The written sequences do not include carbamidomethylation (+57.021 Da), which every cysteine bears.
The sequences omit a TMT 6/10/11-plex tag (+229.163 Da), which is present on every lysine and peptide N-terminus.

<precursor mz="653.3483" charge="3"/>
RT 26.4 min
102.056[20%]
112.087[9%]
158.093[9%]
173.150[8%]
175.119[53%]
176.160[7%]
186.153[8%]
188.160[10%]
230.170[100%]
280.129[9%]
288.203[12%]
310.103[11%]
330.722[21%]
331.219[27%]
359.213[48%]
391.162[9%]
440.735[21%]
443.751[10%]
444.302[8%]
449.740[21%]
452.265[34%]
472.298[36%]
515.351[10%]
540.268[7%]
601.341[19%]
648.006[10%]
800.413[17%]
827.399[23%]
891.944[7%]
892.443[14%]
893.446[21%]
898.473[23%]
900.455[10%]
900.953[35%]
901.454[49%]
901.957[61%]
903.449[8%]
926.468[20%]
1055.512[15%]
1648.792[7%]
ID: ELEN(-nh3)EVENEQKR
Posterior probability: 0.75
Neutral mass: 1957.023 Da
Labelled peaks:
* 102.056 = imm(E)
* 112.087 = imm(R-NH3)
* 158.093 = y1-NH3
* 175.119 = y1
* 230.170 = cleaved tag
* 330.722 = y3++
* 331.219 = a1
* 359.213 = b1
* 443.751 = y5-NH3++
* 444.302 = a2
* 452.265 = y5++
* 472.298 = b2
* 515.351 = y2-NH3
* 601.341 = b3
* 800.413 = y11++
* 827.399 = b5
* 898.473 = a6
* 926.468 = b6
* 1055.512 = b7

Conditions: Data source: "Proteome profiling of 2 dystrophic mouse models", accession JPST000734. Organism of origin: Mus musculus. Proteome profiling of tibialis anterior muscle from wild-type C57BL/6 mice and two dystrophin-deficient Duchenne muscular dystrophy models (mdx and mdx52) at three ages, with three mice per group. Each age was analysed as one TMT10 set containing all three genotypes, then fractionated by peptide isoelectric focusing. Experimental condition: strain: C57BL/6 background; material: tibialis anterior muscle; health: mixed: healthy and Duchenne muscular dystrophy models; multiplexed genotypes: wild type, mdx, mdx52 (3 mice each); fraction: IEF fraction 39. The protease used was trypsin. Fragmentation by HCD; spectra measured on Q Exactive.